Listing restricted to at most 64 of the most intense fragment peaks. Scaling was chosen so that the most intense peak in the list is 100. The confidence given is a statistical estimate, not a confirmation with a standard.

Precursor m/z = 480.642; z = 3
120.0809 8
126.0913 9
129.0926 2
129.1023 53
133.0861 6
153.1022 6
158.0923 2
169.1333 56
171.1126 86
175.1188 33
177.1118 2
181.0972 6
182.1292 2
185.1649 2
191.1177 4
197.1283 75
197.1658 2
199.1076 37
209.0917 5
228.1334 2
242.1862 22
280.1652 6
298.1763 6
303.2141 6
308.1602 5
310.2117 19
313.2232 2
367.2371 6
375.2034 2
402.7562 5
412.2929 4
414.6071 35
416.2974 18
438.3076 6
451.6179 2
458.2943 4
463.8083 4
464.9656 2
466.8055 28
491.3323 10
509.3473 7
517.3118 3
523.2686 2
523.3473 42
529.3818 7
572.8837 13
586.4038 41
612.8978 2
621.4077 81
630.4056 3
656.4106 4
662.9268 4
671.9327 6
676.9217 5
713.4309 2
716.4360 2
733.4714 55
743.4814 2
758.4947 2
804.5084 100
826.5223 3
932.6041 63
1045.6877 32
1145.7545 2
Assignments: 120.0809 is Imm-F, 158.0923 is y1-NH3+, 169.1333 is int. PV-CO, 171.1126 is a2+, 175.1188 is y1+, 181.0972 is b2-H2O+, 197.1283 is int. PV, 199.1076 is b2+, 242.1862 is int. IK, 280.1652 is int. TPV-H2O, 298.1763 is int. TPV, 303.2141 is y2+, 310.2117 is int. PVI, 313.2232 is int. IKA, 367.2371 is y6++, 402.7562 is y7++, 412.2929 is int. VIKA, 414.6071 is y11+++, 416.2974 is y3+, 438.3076 is int. PVIK, 458.2943 is y8-NH3++, 466.8055 is y8++, 509.3473 is int. PVIKA, 523.3473 is y9++, 529.3818 is y4+, 572.8837 is y10++, 586.4038 is y5+, 612.8978 is y11-NH3++, 621.4077 is y11++, 656.4106 is int. PVIKAF, 662.9268 is y12-H2O++, 671.9327 is y12++, 733.4714 is y6+, 804.5084 is y7+, 932.6041 is y8+, 1045.6877 is y9+
Proposed peptides:
* PTPVIKAFGILKR (99%)
Modifications: none | Calculated monoisotopic mass: 1438.9024 Da | Matched intensity: 86% | Bonds covered: 12 of 12 | Protein: Fumarate hydratase, mitochondrial (FH, P07954) | Location: 89-101 | Residues whose order the peaks leave open: none

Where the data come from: The sample was sourced from Homo sapiens. Ion dissociation was performed by HCD.